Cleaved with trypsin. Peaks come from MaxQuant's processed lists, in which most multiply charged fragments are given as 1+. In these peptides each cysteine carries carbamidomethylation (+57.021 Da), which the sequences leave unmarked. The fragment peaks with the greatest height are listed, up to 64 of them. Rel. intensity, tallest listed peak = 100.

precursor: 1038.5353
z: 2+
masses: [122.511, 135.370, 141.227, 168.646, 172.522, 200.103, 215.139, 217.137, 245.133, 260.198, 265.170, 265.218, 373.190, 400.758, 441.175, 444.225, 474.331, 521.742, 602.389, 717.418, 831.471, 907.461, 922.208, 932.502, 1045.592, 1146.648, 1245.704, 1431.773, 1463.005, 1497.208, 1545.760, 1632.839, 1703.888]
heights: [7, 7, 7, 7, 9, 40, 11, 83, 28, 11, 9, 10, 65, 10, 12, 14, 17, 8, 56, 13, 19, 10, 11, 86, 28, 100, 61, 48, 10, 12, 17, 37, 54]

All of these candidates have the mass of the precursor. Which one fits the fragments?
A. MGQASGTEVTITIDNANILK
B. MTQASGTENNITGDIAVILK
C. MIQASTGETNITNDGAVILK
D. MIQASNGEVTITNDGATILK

Best fit: D

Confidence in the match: confident, 99%
Identified fragments: 200.10 QA internal, 215.14 TI internal, 217.14 a2, 245.13 b2, 260.20 y2, 373.19 b3, 444.23 b4, 474.33 y4, 602.39 y6, 717.42 y7, 831.47 y8, 907.46 y18-H2O 2+, 932.50 y9, 1045.59 y10, 1146.65 y11, 1245.70 y12, 1431.77 y14, 1632.84 y16, 1703.89 y17